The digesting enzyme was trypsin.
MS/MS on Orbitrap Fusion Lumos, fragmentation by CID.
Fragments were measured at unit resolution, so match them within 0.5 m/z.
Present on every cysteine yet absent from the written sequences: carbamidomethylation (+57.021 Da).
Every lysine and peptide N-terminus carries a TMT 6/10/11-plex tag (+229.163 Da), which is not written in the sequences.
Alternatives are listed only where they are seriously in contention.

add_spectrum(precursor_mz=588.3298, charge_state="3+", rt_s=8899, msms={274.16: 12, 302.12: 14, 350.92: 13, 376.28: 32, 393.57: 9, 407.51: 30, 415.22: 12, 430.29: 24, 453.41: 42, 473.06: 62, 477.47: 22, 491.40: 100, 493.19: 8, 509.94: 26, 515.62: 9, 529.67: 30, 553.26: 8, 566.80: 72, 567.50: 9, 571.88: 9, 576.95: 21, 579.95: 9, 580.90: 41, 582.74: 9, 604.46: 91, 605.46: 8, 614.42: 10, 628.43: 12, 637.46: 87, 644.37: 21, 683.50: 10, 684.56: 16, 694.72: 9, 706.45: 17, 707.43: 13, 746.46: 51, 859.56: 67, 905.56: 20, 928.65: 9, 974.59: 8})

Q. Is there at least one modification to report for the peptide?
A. No, none to report.

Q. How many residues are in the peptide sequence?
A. A total of 10 residues.

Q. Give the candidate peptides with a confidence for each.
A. {"WHFIMLNDTK": 0.99}

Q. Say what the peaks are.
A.
mz,ion
376.28,y(1)
477.47,y(2)
706.45,y(4)
553.26,b(2)
350.92,b(3)²⁺
407.51,b(4)²⁺
473.06,b(5)²⁺
529.67,b(6)²⁺
694.72,b(9)²⁺
582.74,p-H2O³⁺